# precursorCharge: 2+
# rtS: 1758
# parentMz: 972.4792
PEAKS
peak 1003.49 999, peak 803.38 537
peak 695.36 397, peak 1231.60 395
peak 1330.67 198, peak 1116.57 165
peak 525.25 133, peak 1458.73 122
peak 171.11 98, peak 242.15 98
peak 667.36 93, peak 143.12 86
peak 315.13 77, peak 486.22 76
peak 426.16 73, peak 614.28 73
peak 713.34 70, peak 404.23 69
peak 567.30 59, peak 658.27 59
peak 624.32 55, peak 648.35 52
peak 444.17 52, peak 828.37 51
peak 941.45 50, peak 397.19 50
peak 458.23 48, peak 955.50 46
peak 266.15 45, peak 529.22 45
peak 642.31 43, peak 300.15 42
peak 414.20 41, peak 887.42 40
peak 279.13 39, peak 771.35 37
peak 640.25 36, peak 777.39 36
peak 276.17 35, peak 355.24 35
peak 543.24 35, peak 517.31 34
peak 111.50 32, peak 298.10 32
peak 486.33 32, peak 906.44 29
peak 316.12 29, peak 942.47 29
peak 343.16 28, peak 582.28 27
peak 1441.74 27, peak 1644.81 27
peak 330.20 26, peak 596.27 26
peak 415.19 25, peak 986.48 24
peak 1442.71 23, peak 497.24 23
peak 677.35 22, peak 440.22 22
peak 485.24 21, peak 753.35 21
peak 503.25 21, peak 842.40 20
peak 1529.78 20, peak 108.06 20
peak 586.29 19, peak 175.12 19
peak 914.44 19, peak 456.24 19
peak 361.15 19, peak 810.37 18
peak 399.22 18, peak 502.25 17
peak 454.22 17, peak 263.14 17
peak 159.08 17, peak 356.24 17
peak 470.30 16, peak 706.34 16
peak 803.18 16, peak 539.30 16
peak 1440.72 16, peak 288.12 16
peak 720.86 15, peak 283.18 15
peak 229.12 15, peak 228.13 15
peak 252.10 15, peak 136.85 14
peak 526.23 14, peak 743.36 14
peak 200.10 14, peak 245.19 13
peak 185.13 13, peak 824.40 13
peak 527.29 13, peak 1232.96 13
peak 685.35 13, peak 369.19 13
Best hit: AVEN[Deamidated]AQVDIPEEMIQTR (prob. 95%)
Modifications: deamidation on N4
Monoisotopic mass: 1942.9306 Da
From protein: Trigger factor (tig, A0A1M6IYP4)
Location: 295-311
Measured neutral mass: 1942.944 Da
Residues whose order the peaks leave open: A1-V2
Fragment assignments: 143.12: a2 | 171.11: b2 | 175.12: y1 | 200.10: int. AQ | 228.13: int. QV | 229.12: int. VE | 242.15: int. IQ | 276.17: y2 | 300.15: b3 | 315.13: int. N[Deamidated]AQ | 343.16: int. QVD | 404.23: y3 | 414.20: int. N[Deamidated]AQV | 415.19: b4 | 444.17: int. EN[Deamidated]AQ | 458.23: a5 | 486.22: b5 | 502.25: y8++ | 517.31: y4 | 596.27: b6-H2O | 614.28: b6 | 648.35: y5 | 685.35: a7 | 713.34: b7 | 720.86: y12-H2O++ | 777.39: y6 | 810.37: b8-H2O | 828.37: b8 | 887.42: y15++ | 906.44: y7 | 941.45: b9 | 986.48: y8-NH3 | 1003.49: y8 | 1116.57: y9 | 1231.60: y10 | 1330.67: y11 | 1440.72: y12-H2O | 1458.73: y12 | 1529.78: y13 | 1644.81: y14

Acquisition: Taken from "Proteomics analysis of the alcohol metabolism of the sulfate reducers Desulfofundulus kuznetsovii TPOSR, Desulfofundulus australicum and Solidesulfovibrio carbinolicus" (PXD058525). Experimental condition: organism: Desulfofundulus kuznetsovii; strain: TPOSR; material: cells; genotype: wild type; treatment: electron donor: lactate (control); dose: 20 mM; time: mid-exponential phase; setting: 55 °C. Protein digestion was performed with trypsin. Which instrument and fragmentation? Orbitrap Exploris 480 and HCD.